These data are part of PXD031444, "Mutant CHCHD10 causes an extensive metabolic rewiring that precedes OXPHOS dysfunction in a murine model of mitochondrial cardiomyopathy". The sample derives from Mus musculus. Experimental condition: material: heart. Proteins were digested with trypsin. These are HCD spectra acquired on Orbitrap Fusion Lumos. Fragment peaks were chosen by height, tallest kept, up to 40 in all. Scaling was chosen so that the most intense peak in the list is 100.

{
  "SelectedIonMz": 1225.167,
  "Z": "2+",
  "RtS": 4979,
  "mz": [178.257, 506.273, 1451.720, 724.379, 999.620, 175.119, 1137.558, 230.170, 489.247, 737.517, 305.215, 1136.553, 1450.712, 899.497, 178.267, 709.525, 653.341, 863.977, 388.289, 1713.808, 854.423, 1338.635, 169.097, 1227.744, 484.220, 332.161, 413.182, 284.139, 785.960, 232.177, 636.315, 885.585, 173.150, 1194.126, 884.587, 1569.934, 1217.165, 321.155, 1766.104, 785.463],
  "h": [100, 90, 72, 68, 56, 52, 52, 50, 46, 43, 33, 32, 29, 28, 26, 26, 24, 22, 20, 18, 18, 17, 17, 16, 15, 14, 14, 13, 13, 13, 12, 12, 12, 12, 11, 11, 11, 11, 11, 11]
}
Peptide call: (+304.21)-K(+304.21)FDLNSPWEAFPAYR - 99%
Matched intensity: 54%
Cleavages seen: 8 of 14
Protein: NADH dehydrogenase [ubiquinone] iron-sulfur protein 3, mitochondrial (Ndufs3, Q9DCT2)
Location: 231-245
Measured neutral mass: 2448.319 Da
Order not shown by the fragments: L4-S6, P7-E9, P12-Y14
Annotation: y1 (175.119), y4 (506.273), y5 (653.341), y6 (724.379), y9 (1136.553), y12 (1450.712), b1 (737.517), b2 (884.587), b3 (999.620), y2-17 (321.155), y4-17 (489.247), y5-17 (636.315), a1 (709.525), internal-PA (169.097), internal-PW (284.139), internal-PAY (332.161), internal-PWE (413.182), internal-PWEA (484.220), intact tag (305.215), b2 isotope (885.585)